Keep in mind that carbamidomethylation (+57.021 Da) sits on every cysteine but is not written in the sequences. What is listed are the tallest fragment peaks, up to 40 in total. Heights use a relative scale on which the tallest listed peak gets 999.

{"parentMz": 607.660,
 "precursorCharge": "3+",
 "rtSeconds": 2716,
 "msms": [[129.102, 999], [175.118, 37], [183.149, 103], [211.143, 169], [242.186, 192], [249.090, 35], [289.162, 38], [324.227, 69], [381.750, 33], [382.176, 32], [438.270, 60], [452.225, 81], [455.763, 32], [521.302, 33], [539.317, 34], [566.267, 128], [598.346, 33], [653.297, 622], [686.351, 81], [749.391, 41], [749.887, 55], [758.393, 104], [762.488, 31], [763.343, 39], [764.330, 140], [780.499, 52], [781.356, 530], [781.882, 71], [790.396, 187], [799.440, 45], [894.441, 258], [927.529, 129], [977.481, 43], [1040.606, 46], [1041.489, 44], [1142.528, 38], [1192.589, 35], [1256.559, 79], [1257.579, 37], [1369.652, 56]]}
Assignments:
m/z 175.118: y1
m/z 289.162: y2
m/z 452.225: y3
m/z 566.267: y4
m/z 653.297: y5
m/z 781.356: y6
m/z 894.441: y7
m/z 1041.489: y8
m/z 1142.528: y9
m/z 1256.559: y10
m/z 1369.652: y11
m/z 790.396: y13++
m/z 242.186: b2
m/z 780.499: b7
m/z 927.529: b8
m/z 1040.606: b9
m/z 763.343: y6-H2O
m/z 764.330: y6-NH3
m/z 382.176: y6-H2O++
m/z 977.481: y8-CH4SO
m/z 781.882: y13-NH3++
m/z 762.488: b7-H2O
m/z 381.750: b7-H2O++
m/z 455.763: b8-NH3++
m/z 758.393: b13-NH3++
m/z 183.149: int PL-CO
m/z 211.143: int PL
m/z 249.090: int TM(+15.99)
m/z 324.227: int PLL
m/z 438.270: int PLLN
m/z 539.317: int PLLNT
m/z 686.351: int PLLNTM(+15.99)
Possible sequences:
  LKPLLNTM(+15.99)IQSNYNR (firm)
Monoisotopic mass: 1819.9615 Da | Cleavages seen: 12 of 14

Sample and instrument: The sample comes from Homo sapiens. Protein digestion was performed with trypsin. Fragmentation: HCD.